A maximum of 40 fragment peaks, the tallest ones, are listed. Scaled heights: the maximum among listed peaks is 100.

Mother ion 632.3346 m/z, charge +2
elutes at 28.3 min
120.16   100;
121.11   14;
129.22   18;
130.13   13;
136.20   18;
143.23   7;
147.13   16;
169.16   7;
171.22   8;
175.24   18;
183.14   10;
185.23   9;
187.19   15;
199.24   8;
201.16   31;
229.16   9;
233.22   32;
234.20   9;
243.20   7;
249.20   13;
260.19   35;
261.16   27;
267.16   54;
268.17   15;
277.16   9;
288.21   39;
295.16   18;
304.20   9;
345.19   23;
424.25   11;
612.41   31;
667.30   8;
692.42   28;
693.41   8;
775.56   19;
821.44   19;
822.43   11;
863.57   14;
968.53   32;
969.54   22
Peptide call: EVPYYPGLPTK
Probability correct: 99%
Could also be: none
Modifications: none; Chemical formula: C61H90N12O17; Precursor error: -0.0 ppm; Share of listed intensity explained: 21%; Cleavages seen: 5 of 10; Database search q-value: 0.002; Protein match: Zinc finger matrin-type protein CG9776 isoform X1 (100578159, A0A7M7H432); Position in protein: 406-416; Species: Apis mellifera; Stretches of unproven order: E1-V2, P3-Y4, P6-L8, P9-T10
Peak assignments:
147.13  y1
345.19  y3
612.41  y6
775.56  y7
229.16  b2
129.22  y1-H2O
201.16  a2
136.20  imm Y

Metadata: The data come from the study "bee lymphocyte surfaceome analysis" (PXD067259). Sample organism: Apis mellifera. Sample conditions: material: hemocytes; extract: cell-surface tryptic shaving peptides. Peptides were produced with trypsin as the protease. Note that the data were acquired on Orbitrap Exploris 240 with HCD fragmentation. MS2 resolution: low (0.5 m/z tolerance).